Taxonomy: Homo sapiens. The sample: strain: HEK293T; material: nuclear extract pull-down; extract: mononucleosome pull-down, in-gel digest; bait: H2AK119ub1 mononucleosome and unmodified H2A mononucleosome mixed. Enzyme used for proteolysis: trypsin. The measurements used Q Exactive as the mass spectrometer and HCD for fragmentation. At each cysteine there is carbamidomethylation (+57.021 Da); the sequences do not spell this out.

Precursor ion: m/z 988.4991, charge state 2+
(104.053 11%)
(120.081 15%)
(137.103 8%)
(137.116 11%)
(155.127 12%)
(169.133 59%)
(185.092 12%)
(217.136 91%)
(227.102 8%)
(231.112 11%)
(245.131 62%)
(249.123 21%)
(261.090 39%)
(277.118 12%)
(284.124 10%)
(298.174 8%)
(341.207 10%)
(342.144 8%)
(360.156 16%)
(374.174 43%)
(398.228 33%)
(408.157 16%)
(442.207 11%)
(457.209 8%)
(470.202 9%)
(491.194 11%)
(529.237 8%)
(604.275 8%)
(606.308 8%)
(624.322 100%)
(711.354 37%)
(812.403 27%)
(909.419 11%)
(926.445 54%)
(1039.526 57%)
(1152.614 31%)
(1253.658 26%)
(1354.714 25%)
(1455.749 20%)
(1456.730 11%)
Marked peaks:
155.127,y1
341.207,y2
398.228,y3
624.322,y5
711.354,y6
812.403,y7
926.445,y8
1039.526,y9
1152.614,y10
1253.658,y11
1354.714,y12
1455.749,y13
245.131,b2
374.174,b3
137.116,y1-H2O
606.308,y5-H2O
909.419,y8-NH3
604.275,b5-H2O
217.136,a2
185.092,int. SP
227.102,int. PE
231.112,int. FT-H2O
249.123,int. FT
261.090,int. ME
277.118,int. EF
284.124,int. PEG
408.157,int. MEF
470.202,int. PEGW
104.053,imm M
120.081,imm F
Ranking: {"IMEFTTTLLNTSPEGWK(+8)": "99%"}
Mods: a heavy SILAC label on K17 | Elemental formula: C83[13C]6H138N18[15N]2O28S | Monoisotopic mass: 1974.9852 Da | Precursor error: -0.8 ppm | Cleavages seen: 14 of 16 | Source protein: DNA-dependent protein kinase catalytic subunit (PRKDC, P78527) | Neutral mass: 1974.984 Da